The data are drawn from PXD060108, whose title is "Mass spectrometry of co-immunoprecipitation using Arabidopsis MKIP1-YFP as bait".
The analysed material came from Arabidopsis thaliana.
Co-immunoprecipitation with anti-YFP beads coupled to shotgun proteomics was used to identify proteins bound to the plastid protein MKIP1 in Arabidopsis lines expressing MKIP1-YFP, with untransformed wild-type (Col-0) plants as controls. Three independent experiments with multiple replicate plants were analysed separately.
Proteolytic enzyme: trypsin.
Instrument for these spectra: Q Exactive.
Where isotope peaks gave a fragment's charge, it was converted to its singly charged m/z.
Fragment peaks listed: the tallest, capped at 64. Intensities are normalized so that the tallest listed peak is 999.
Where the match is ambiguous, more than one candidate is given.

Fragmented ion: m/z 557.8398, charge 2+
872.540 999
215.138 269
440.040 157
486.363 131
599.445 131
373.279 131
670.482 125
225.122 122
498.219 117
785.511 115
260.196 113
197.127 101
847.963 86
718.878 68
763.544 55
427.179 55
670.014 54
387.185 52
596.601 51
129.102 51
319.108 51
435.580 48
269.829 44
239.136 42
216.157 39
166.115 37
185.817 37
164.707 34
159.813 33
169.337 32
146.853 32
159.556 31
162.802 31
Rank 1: ELSDALILLK
Chance of being right: 99%
PTMs: none; Cleavages seen: 7 of 9; Precursor neutral mass: 1113.665 Da
Labelled peaks: y1-H2O = 129.102; a2 = 215.138; b2-H2O = 225.122; y2 = 260.196; y3 = 373.279; int(LSDA) = 387.185; b4-H2O = 427.179; y4 = 486.363; b5-H2O = 498.219; y5 = 599.445; y6 = 670.482; y7 = 785.511; y8 = 872.540